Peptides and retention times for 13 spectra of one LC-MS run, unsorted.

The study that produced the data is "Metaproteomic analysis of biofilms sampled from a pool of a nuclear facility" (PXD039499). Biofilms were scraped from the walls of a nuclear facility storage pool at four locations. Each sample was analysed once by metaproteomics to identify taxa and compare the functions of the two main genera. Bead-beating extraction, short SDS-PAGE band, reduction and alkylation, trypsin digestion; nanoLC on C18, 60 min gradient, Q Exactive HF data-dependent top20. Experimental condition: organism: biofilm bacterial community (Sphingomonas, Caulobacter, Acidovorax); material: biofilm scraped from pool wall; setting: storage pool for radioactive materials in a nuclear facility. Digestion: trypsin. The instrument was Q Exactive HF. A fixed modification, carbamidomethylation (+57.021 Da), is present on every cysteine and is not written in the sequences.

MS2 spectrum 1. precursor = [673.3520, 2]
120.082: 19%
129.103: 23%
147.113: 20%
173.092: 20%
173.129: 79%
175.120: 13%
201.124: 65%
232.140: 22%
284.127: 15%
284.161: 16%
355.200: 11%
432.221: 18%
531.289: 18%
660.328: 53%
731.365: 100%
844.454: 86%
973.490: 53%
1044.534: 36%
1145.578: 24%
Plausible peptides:
1) SLTAELAEVAEGR	high
Peak annotations:
y1+: 175.120
y2+: 232.140
y4+: 432.221
y5+: 531.289
y6+: 660.328
y7+: 731.365
y8+: 844.454
y9+: 973.490
y10+: 1044.534
y11+: 1145.578
b2+: 201.124
b3-H2O+: 284.161
b4-H2O+: 355.200
a2+: 173.129
internal TA: 173.092
Eluted at 53.6 min

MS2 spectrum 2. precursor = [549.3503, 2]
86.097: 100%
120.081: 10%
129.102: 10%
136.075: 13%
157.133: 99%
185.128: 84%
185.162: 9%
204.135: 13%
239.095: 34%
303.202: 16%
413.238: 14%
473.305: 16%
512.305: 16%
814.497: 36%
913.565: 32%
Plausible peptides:
1) ALVDLLAVVGK	high
Peak annotations:
y2+: 204.135
y3+: 303.202
y5+: 473.305
y8+: 814.497
y9+: 913.565
b2+: 185.128
b5+: 512.305
y1-H2O+: 129.102
a2+: 157.133
internal DLLA: 413.238
immonium L/I: 86.097
Eluted at 60.3 min

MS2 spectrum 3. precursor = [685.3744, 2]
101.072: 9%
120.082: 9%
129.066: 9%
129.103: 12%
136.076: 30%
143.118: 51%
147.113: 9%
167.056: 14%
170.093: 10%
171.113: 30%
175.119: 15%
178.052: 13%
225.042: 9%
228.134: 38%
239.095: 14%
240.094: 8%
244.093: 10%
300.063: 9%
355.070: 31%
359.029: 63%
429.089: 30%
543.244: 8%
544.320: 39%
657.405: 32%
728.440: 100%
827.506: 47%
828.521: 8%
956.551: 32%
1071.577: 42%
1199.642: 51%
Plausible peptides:
1) AVGADEVAIAQAVR	high
Peak annotations:
y1+: 175.119
y5+: 544.320
y6+: 657.405
y7+: 728.440
y8+: 827.506
y9+: 956.551
y10+: 1071.577
y12+: 1199.642
b2+: 171.113
b3+: 228.134
b6+: 543.244
a2+: 143.118
internal GA: 129.066
internal GAD: 244.093
immonium Q: 101.072
Eluted at 40.9 min

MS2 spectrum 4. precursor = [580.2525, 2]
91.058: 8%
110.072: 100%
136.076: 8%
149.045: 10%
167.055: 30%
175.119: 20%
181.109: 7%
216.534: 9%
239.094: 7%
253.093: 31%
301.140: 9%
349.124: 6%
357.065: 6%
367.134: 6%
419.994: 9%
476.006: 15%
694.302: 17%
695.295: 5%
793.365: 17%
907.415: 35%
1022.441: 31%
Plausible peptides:
1) HDNVIMCDR	high
Peak annotations:
y1+: 175.119
y5+: 694.302
y6+: 793.365
y7+: 907.415
y8+: 1022.441
b2+: 253.093
b3+: 367.134
b3-H2O+: 349.124
immonium H: 110.072
Eluted at 16.4 min

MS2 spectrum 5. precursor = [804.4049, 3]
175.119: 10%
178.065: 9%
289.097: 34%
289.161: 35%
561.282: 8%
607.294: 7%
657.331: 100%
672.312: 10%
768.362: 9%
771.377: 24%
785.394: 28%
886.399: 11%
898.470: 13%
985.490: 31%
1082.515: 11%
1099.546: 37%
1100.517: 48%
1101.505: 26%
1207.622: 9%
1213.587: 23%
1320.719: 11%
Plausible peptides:
1) SHQGYVVDVDLVNSIQPGVDNR	high
Peak annotations:
y1+: 175.119
y2+: 289.161
y6+: 657.331
y7+: 785.394
y8+: 898.470
y10+: 1099.546
b6+: 672.312
b7+: 771.377
b8+: 886.399
b9+: 985.490
b10+: 1100.517
b11+: 1213.587
b11++: 607.294
y7-NH3+: 768.362
y10-NH3+: 1082.515
Eluted at 50.5 min

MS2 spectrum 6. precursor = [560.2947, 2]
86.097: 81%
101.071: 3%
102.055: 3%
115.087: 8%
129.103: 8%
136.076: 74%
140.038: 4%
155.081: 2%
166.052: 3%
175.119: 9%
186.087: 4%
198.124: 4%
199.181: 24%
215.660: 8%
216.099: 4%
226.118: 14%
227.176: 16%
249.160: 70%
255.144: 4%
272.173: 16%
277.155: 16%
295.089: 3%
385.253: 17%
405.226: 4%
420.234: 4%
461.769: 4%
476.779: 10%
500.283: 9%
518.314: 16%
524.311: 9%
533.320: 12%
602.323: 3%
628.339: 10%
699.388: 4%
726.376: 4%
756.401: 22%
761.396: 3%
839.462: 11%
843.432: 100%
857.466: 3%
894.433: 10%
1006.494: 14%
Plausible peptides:
1) IYSGAQDLPR	high
Peak annotations:
y1+: 175.119
y2+: 272.173
y3+: 385.253
y4+: 500.283
y5+: 628.339
y7+: 756.401
y8+: 843.432
y9+: 1006.494
b2+: 277.155
y2-NH3+: 255.144
a2+: 249.160
internal SGA: 216.099
immonium L/I: 86.097
immonium Q: 101.071
immonium Y: 136.076
Eluted at 28.0 min

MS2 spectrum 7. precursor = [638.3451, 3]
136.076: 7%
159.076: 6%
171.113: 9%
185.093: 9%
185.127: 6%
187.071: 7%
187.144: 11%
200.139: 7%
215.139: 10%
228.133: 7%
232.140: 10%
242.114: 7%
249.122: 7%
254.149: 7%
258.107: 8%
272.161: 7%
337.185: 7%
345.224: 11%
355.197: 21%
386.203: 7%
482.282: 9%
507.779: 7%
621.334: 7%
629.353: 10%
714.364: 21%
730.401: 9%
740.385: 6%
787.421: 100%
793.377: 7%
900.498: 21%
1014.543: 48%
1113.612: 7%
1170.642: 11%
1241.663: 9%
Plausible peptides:
1) LGTTLGEAGVNIGTFHLGR	high
Peak annotations:
y2+: 232.140
y3+: 345.224
y4+: 482.282
y5+: 629.353
y6+: 730.401
y7+: 787.421
y8+: 900.498
y9+: 1014.543
y9++: 507.779
y10+: 1113.612
y11+: 1170.642
y12+: 1241.663
y12++: 621.334
y14++: 714.364
b2+: 171.113
b3+: 272.161
b3-H2O+: 254.149
b4-H2O+: 355.197
internal GT: 159.076
internal GE: 187.071
internal TL-CO: 187.144
internal NI-CO: 200.139
internal TL: 215.139
internal NI: 228.133
internal TF: 249.122
internal GEA: 258.107
internal NIGT: 386.203
Eluted at 53.2 min

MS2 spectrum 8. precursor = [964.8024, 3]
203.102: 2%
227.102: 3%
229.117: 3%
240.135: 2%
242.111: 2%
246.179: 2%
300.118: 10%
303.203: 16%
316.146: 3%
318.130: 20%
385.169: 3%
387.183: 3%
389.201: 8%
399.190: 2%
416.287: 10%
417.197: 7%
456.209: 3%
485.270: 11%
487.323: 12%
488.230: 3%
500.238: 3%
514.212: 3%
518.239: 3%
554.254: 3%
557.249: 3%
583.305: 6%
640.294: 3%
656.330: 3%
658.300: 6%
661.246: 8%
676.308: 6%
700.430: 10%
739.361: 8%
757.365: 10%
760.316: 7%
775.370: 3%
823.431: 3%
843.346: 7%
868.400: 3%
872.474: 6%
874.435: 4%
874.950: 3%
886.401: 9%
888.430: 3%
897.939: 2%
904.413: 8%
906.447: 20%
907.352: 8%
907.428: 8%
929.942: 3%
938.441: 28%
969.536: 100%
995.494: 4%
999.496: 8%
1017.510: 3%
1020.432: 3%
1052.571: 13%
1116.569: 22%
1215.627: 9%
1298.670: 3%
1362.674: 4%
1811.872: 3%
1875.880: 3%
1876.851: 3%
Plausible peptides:
1) TTDVTGTVELPEGTEM(ox)VM(ox)PGDNVALGVK	high
Peak annotations:
y2+: 246.179
y3+: 303.203
y4+: 416.287
y5+: 487.323
y7+: 700.430
y9+: 872.474
y10+: 969.536
y10++: 485.270
y11+: 1116.569
y12+: 1215.627
y13+: 1362.674
y18+: 1875.880
y18++: 938.441
b2+: 203.102
b3+: 318.130
b4+: 417.197
b5+: 518.239
b7+: 676.308
b8+: 775.370
b9+: 904.413
b10+: 1017.510
y11-CH4SO+: 1052.571
y13-CH4SO+: 1298.670
y18-CH4SO+: 1811.872
y18-CH4SO++: 906.447
y18-NH3++: 929.942
b3-H2O+: 300.118
b4-H2O+: 399.190
b5-H2O+: 500.238
b6-H2O+: 557.249
b7-H2O+: 658.300
b8-H2O+: 757.365
b9-H2O+: 886.401
b10-H2O+: 999.496
a4+: 389.201
internal PE: 227.102
internal VE: 229.117
internal PEGT: 385.169
internal GTVE: 387.183
internal PEGTE: 514.212
internal PGDNVA: 554.254
internal PEGTEM(ox): 661.246
Eluted at 53.0 min

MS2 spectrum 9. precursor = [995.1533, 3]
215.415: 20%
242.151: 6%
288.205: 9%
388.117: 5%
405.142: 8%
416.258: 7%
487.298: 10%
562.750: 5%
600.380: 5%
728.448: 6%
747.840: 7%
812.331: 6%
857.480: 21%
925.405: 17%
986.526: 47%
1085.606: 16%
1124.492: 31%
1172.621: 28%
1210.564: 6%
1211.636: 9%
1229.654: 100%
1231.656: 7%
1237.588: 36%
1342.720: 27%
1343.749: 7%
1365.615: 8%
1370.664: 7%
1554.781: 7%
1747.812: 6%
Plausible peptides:
1) GRYCM(ox)QLAQIQEM(ox)IGSVEEQLAQLR	high
Peak annotations:
y2+: 288.205
y3+: 416.258
y4+: 487.298
y5+: 600.380
y6+: 728.448
y7+: 857.480
y8+: 986.526
y9+: 1085.606
y10+: 1172.621
y11+: 1229.654
y12+: 1342.720
b6+: 812.331
b7+: 925.405
b9+: 1124.492
b9++: 562.750
b10+: 1237.588
b11+: 1365.615
b12++: 747.840
y11-H2O+: 1211.636
b15-CH4SO+: 1747.812
internal QL: 242.151
internal QEM(ox): 405.142
Eluted at 59.7 min

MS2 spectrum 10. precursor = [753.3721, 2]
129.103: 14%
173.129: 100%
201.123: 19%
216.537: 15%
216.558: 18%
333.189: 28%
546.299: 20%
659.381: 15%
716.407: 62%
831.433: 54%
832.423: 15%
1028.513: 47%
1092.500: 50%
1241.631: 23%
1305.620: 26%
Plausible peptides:
1) TVGGVNM(ox)DGLNVTGR	high
Peak annotations:
y3+: 333.189
y5+: 546.299
y6+: 659.381
y7+: 716.407
y8+: 831.433
y10+: 1092.500
y13+: 1305.620
b2+: 201.123
y10-CH4SO+: 1028.513
a2+: 173.129
Eluted at 32.5 min

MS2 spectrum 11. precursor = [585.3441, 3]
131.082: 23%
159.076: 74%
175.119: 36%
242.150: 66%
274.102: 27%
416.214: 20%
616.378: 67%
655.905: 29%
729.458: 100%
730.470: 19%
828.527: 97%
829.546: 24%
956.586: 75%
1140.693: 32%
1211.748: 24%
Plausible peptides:
1) TGDGLVAALQVLAELKR	high
Peak annotations:
y1+: 175.119
y5+: 616.378
y6+: 729.458
y7+: 828.527
y8+: 956.586
y10+: 1140.693
y11+: 1211.748
y12++: 655.905
b2+: 159.076
b3+: 274.102
a2+: 131.082
internal LQ: 242.150
Eluted at 59.9 min

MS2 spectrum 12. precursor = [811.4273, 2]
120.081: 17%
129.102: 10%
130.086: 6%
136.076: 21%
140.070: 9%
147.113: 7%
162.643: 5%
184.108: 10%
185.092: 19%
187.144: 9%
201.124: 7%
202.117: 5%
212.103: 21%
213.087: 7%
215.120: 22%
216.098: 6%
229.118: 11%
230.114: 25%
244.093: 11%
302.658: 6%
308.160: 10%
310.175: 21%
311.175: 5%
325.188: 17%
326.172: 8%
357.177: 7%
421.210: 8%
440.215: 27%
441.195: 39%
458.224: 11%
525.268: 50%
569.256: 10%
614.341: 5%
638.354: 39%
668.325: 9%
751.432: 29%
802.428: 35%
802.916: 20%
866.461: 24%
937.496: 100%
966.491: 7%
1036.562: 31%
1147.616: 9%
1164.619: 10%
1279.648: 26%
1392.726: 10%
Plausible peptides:
1) QTLDQVADILSQYK	high
Peak annotations:
y1+: 147.113
y2+: 310.175
y4+: 525.268
y5+: 638.354
y6+: 751.432
y7+: 866.461
y8+: 937.496
y9+: 1036.562
y10+: 1164.619
y11+: 1279.648
y12+: 1392.726
b2+: 230.114
b4+: 458.224
y1-H2O+: 129.102
y1-NH3+: 130.086
y3-NH3+: 421.210
b2-H2O+: 212.103
b2-NH3+: 213.087
b3-H2O+: 325.188
b3-NH3+: 326.172
b4-H2O+: 440.215
b4-NH3+: 441.195
b5-NH3+: 569.256
b6-NH3+: 668.325
b9-H2O+: 966.491
a2+: 202.117
prec-H2O++: 802.428
prec-NH3++: 802.916
internal LS: 201.124
internal SQ: 216.098
internal LD: 229.118
internal DQ: 244.093
internal LDQ: 357.177
immonium Y: 136.076
Eluted at 57.9 min

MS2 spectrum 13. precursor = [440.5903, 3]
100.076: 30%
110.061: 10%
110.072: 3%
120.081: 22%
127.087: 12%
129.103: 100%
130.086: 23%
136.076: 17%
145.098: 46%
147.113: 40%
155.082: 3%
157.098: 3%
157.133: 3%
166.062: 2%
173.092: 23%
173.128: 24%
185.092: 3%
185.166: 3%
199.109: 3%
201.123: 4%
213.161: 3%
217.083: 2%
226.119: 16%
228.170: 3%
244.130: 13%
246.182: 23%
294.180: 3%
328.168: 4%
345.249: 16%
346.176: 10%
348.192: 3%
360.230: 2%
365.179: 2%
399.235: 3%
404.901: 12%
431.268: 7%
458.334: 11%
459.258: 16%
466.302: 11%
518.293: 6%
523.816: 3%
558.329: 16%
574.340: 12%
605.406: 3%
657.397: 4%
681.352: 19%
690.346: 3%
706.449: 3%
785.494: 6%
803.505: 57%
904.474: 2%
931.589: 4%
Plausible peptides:
1) ATTDKPTFIVVK	high
Peak annotations:
y1+: 147.113
y2+: 246.182
y3+: 345.249
y3++: 173.128
y4+: 458.334
y5+: 605.406
y6+: 706.449
y7+: 803.505
y8++: 466.302
y9++: 523.816
y10++: 574.340
b2+: 173.092
y1-H2O+: 129.103
y1-NH3+: 130.086
y2-H2O+: 228.170
y7-H2O+: 785.494
b2-H2O+: 155.082
a2+: 145.098
internal IV-CO: 185.166
internal PT: 199.109
internal IV: 213.161
internal TD: 217.083
internal DK: 244.130
internal PTF-H2O: 328.168
internal PTF: 346.176
internal FIV: 360.230
internal PTFI: 459.258
internal PTFIV: 558.329
internal PTFIVV: 657.397
immonium F: 120.081
Eluted at 31.2 min